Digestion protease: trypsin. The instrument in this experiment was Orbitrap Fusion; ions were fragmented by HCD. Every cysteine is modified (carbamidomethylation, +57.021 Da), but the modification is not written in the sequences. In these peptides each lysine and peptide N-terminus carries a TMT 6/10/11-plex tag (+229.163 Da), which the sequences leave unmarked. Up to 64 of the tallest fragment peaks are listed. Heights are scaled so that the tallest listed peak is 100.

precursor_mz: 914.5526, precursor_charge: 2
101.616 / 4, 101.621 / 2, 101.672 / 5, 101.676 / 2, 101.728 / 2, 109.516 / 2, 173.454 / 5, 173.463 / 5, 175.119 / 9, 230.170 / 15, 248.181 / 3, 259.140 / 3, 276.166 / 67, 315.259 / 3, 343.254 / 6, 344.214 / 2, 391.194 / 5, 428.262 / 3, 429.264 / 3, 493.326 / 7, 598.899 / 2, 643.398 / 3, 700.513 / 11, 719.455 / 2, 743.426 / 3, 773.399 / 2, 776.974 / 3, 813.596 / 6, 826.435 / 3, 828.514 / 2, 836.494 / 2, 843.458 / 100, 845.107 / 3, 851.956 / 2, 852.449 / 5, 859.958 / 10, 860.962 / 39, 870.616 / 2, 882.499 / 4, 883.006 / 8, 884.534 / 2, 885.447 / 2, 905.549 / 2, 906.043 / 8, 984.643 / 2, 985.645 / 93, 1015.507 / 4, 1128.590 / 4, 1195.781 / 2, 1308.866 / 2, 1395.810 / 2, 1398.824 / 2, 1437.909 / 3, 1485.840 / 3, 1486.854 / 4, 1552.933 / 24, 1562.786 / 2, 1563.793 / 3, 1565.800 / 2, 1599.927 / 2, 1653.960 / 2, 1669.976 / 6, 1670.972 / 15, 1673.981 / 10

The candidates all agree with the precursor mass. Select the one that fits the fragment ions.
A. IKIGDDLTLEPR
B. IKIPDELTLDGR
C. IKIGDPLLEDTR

The answer is IKIGDPLLEDTR, option C. Ion matches (b and y): 12 for A, 9 for B and 19 for C.

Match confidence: 0.99
Assignments:
* 175.119 = y(1)
* 230.170 = whole tag
* 259.140 = y(2)-NH3
* 276.166 = y(2)
* 315.259 = a(1)
* 343.254 = b(1)
* 391.194 = y(3)
* 643.398 = int(KIGD)
* 700.513 = b(2)
* 719.455 = b(9)^2
* 743.426 = y(11)^2
* 776.974 = b(10)^2
* 813.596 = b(3)
* 826.435 = y(7)-NH3
* 843.458 = y(7)
* 870.616 = b(4)
* 905.549 = precursor-H2O^2
* 906.043 = precursor-NH3^2
* 985.645 = b(5)
* 1015.507 = y(9)
* 1128.590 = y(10)
* 1195.781 = b(7)
* 1308.866 = b(8)
* 1437.909 = b(9)
* 1485.840 = y(11)
* 1486.854 = y(11) isotope
* 1552.933 = b(10)